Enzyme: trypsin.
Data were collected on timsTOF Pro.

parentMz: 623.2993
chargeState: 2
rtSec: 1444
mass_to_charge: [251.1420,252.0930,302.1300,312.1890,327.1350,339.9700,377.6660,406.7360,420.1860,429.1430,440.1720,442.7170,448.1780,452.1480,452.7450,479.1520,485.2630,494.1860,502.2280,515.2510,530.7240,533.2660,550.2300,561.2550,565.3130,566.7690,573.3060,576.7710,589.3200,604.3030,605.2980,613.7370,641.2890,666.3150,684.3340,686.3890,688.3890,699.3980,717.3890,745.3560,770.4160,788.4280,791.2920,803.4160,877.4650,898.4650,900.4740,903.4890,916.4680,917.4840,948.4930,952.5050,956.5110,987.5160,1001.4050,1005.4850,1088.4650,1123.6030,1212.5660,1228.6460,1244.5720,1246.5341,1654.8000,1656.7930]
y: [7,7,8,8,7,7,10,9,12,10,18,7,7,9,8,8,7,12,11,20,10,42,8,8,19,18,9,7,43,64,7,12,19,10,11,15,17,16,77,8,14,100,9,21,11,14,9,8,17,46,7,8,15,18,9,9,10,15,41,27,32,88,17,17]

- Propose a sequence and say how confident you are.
  EEAQALALHTY [secure]

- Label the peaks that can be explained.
  302.13 a3; 420.19 y3; 440.17 b4-18; 485.26 y9-18^2; 515.25 y4-18; 533.27 y4; 604.30 y5; 717.39 y6; 770.42 y7-18; 788.43 y7; 898.47 y8-18; 916.47 y8; 987.52 y9

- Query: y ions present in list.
  y3, y4, y5, y6, y7, y8 and y9.

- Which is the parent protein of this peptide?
  Uncharacterized protein (PDIGIT_LOCUS560, A0A9W4U2A6), residues 77 to 87.

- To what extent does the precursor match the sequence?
  m/z (calc) = 623.3091; error = -15.8 ppm.